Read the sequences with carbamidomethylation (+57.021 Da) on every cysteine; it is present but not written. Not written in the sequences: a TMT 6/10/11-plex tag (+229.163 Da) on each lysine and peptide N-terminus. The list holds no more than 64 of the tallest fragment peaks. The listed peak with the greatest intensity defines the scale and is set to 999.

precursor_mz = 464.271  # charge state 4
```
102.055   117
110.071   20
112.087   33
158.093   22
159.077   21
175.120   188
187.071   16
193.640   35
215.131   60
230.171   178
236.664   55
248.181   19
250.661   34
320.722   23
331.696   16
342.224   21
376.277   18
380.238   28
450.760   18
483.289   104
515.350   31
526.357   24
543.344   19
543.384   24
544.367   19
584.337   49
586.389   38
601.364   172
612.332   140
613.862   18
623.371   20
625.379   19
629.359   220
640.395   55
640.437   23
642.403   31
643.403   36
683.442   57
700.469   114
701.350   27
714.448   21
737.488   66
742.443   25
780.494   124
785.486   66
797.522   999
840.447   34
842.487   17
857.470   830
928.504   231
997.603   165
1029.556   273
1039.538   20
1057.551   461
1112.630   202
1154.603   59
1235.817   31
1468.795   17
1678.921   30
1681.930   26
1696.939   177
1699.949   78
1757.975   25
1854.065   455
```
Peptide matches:
* RNEIDAEPPAKR | near certain
Chemical formula: C74[13C]8H138N22[15N]2O24 | Monoisotopic mass: 1853.0525 Da | Cleavages seen: 9 of 11 | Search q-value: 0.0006 | Protein match: Ribosome biogenesis protein BRX1 homolog (BRIX1, Q8TDN6) | Protein positions: 21-32 | Species: Homo sapiens
Explained peaks: 102.06 is imm E, 112.09 is imm R-NH3, 158.09 is y1-NH3, 159.08 is DA-CO internal, 175.12 is y1, 187.07 is DA internal, 193.64 is b1++, 230.17 is cleaved tag, 250.66 is b2++, 342.22 is y4-NH3++, 483.29 is b2-NH3, 515.35 is y2-NH3, 526.36 is PAK internal, 586.39 is y3-NH3, 601.36 is a3, 612.33 is b3-NH3, 629.36 is b3, 683.44 is y4-NH3, 700.47 is y4, 714.45 is a4, 742.44 is b4, 780.49 is y5-NH3, 797.52 is y5, 840.45 is b5-NH3, 857.47 is b5, 928.50 is b6, 997.60 is y7, 1029.56 is a7, 1039.54 is b7-H2O, 1057.55 is b7, 1112.63 is y8, 1154.60 is b8, 1468.80 is y11, 1854.07 is precursor

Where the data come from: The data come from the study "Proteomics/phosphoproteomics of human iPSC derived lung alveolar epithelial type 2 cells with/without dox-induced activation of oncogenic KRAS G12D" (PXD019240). Species of origin: Homo sapiens. Sample conditions: strain: iPSC line with NKX2-1 GFP and SFTPC tdTomato reporters; material: iPSC-derived alveolar epithelial type 2 cells; genotype: doxycycline-inducible KRAS G12D in AAVS1; extract: whole proteome; tmt mix: doxycycline vs vehicle. Proteins were subjected to digestion with trypsin. Acquired on Q Exactive HF-X. Fragment peaks have been charge-reduced to 1+ wherever their charge could be determined.